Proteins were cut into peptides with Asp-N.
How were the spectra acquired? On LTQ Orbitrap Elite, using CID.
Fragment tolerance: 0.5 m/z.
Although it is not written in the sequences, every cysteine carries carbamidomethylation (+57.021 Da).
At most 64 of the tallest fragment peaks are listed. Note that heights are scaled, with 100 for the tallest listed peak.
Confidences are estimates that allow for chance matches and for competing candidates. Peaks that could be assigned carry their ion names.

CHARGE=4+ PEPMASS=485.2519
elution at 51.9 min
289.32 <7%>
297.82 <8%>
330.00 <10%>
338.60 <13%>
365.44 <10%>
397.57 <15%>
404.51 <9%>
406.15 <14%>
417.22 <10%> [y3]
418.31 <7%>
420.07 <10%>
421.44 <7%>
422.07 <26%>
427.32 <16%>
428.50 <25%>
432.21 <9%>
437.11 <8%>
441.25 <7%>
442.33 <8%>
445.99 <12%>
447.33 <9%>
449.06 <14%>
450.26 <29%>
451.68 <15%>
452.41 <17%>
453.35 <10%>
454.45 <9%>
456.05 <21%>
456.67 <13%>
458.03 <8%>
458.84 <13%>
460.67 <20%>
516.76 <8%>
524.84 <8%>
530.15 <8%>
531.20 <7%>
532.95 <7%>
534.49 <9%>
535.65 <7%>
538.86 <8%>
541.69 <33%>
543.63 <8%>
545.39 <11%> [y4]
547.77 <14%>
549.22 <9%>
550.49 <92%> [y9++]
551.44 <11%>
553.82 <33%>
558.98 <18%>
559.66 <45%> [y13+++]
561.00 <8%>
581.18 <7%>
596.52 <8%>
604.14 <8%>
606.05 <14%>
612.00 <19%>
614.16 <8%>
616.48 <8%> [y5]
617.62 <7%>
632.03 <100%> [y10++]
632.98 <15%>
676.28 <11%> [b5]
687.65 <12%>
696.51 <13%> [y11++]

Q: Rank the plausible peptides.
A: {"DM[Oxidation]RQEYEQLIAKNRK": "high"}